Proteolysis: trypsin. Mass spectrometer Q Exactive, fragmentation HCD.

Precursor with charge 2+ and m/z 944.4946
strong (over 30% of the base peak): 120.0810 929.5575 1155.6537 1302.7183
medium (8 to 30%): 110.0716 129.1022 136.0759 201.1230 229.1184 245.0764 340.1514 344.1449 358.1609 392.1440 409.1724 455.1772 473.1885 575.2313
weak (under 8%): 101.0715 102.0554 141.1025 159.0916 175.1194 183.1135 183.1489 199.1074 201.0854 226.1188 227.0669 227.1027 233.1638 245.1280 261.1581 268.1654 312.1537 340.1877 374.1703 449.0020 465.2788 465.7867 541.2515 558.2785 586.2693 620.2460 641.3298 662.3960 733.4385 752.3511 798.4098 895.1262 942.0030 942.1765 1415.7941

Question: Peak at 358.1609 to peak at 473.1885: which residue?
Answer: The spacing comes out at 115.0276. That corresponds to aspartate (D), residue mass 115.0269.

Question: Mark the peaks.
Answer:
  1155.65 y10
  1302.72 y11
  120.08 immonium F
  929.56 y8
  473.19 b4
  455.18 b4-H2O
  229.12 internal-DL
  245.08 b2
  201.12 internal-DL-CO
  340.15 b3-H2O
  344.14 internal-DLD
  358.16 b3
  1415.79 y12
  175.12 y1
  733.44 y6
  268.17 internal-PVA
  227.10 internal-PE
  465.28 y8^2
  641.33 internal-PEPVAF
  662.40 y5
  586.27 b5
  558.28 a5
  374.17 internal-FPE
  245.13 internal-FP
  102.06 a1
  233.16 internal-IF-CO
  261.16 internal-IF
  227.07 b2-H2O
  199.11 internal-PE-CO

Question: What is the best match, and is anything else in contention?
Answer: EDLDIFPEPVAFLNLR
Match confidence: very strong, 99%

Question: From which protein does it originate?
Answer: Up-regulator of cell proliferation (URGCP, Q8TCY9), residues 323 to 338.

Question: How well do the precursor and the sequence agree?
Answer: By calculation the m/z is 944.4962, which means an error of -1.7 ppm.

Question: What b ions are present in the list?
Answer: b2, b3, b4 and b5.

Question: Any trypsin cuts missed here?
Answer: Missed cleavages: none.